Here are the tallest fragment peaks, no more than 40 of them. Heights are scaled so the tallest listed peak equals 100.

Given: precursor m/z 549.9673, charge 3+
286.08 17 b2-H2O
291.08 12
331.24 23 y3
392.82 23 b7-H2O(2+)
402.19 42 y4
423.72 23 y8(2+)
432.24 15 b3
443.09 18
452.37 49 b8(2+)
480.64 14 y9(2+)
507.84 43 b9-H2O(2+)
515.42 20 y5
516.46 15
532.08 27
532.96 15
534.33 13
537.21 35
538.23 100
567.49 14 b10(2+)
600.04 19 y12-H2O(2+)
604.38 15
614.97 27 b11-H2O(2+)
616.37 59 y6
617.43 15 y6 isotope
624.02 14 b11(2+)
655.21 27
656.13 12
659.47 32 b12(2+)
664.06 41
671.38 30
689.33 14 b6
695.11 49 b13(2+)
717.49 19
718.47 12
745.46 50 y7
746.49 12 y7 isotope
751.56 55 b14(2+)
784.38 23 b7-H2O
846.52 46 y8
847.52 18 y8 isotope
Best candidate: [Acetyl]-FNQIGSLTETLAAIK
Probability correct: 0.60
Also possible: nothing close

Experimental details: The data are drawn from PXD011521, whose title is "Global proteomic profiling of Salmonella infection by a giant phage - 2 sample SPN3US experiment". enzyme=trypsin. Source instrument: LTQ Orbitrap Velos. The fragment scans are low resolution (about ±0.5 m/z).